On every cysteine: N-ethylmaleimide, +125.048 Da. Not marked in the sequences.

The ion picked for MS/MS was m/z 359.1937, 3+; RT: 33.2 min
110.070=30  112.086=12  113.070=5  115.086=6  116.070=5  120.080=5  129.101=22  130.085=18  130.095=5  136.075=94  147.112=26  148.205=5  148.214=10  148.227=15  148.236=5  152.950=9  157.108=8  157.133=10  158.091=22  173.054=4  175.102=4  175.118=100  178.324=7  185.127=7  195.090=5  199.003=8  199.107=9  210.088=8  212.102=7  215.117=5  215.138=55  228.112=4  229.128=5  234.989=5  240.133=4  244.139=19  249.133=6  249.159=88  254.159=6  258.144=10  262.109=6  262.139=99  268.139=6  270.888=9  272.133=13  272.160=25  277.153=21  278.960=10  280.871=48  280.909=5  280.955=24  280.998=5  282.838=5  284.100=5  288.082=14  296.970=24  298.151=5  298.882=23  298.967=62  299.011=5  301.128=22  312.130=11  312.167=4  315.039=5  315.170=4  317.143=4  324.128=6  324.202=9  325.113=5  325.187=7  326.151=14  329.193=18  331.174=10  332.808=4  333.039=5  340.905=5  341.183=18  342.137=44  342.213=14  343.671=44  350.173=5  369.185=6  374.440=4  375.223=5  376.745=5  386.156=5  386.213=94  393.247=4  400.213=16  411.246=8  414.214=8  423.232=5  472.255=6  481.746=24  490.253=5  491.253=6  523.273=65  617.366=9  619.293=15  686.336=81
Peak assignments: 110.070 is H immonium, 112.086 is R-17 immonium, 136.075 is Y immonium, 157.108 is y1-18, 158.091 is y1-17, 175.118 is y1, 212.102 is int(GPG), 249.159 is a2, 262.139 is y5^2, 277.153 is b2, 301.128 is int(YH), 312.167 is y3-17, 329.193 is y3, 343.671 is y6^2, 369.185 is y4-17, 386.213 is y4, 400.213 is y7^2, 414.214 is int(IYH), 481.746 is y8^2, 523.273 is y5, 686.336 is y6
Peptide matches: {"IYIYHGPGR": 0.99}
Modified residues: none; Chemical formula: C51H74N14O12; Precursor error: -1.7 ppm; Bonds covered: 7 of 8; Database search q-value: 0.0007; Neutral mass: 1074.559 Da; Residues whose order the peaks leave open: P7-G8

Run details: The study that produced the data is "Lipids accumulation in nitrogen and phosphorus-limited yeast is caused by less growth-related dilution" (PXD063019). Species in the dataset: Yarrowia lipolytica and Rhodotorula toruloides. The proteins had been digested by trypsin. For these spectra the fragmentation method was HCD.